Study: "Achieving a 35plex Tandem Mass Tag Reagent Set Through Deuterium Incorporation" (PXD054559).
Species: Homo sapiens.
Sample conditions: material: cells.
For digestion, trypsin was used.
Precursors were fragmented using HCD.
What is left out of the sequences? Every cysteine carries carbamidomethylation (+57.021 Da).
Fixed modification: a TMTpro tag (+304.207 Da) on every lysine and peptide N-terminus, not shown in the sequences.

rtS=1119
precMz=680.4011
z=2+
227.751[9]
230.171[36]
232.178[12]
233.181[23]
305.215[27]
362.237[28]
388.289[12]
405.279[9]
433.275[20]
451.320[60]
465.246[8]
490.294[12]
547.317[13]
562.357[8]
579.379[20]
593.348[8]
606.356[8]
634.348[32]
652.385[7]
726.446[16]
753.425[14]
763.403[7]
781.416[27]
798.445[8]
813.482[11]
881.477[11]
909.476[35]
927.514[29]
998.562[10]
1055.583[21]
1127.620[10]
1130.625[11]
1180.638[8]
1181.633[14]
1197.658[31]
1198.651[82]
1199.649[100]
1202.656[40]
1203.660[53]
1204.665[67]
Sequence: GAGGSFQK (confident, 99%)
Precursor mass error: +5.4 ppm; Backbone bonds with an ion: 7 of 7; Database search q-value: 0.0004; From protein: Secretory carrier-associated membrane protein 4 (SCAMP4, Q969E2); Residues: 178-185
Peak assignments:
* 451.320 = y1
* 579.379 = y2
* 726.446 = y3
* 813.482 = y4
* 927.514 = y6
* 998.562 = y7
* 362.237 = b1
* 433.275 = b2
* 490.294 = b3
* 547.317 = b4
* 634.348 = b5
* 781.416 = b6
* 909.476 = b7
* 562.357 = y2-NH3
* 763.403 = b6-H2O
* 405.279 = a2
* 606.356 = a5
* 753.425 = a6
* 881.477 = a7
* 305.215 = tag ion